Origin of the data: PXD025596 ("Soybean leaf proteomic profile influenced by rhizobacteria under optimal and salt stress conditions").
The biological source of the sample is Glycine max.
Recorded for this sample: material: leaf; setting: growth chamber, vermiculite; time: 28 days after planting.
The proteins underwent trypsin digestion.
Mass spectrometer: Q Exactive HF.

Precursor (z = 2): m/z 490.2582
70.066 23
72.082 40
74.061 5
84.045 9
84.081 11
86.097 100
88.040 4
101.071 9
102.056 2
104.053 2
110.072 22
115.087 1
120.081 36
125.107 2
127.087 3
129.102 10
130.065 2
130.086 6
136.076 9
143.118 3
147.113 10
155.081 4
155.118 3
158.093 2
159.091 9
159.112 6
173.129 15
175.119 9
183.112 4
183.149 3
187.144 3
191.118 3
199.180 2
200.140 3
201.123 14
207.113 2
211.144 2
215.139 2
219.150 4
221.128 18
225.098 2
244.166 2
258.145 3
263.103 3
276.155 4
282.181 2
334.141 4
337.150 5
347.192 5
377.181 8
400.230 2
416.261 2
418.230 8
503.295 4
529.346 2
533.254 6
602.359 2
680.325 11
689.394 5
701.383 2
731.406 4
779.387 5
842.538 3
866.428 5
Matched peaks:
- 72.082: immonium V
- 84.045: immonium E-18
- 84.081: immonium K-17
- 86.097: immonium L/I
- 88.040: immonium D
- 102.056: immonium E
- 120.081: immonium F
- 129.102: y1-18
- 130.086: y1-17
- 147.113: y1
- 173.129: a2
- 183.112: b2-18
- 201.123: b2
- 258.145: y2-18
- 263.103: int FD
- 276.155: y2
- 282.181: b3-18
- 334.141: int FDA
- 347.192: y3
- 418.230: y4
- 533.254: y5
- 680.325: y6
- 779.387: y7
- 866.428: y8
Putative IDs:
#1 LSVFDAAEK: 99%
Calculated mass: 978.5022 Da; Share of listed intensity explained: 61%; Cleavages seen: 8 of 8; Stretches of unproven order: none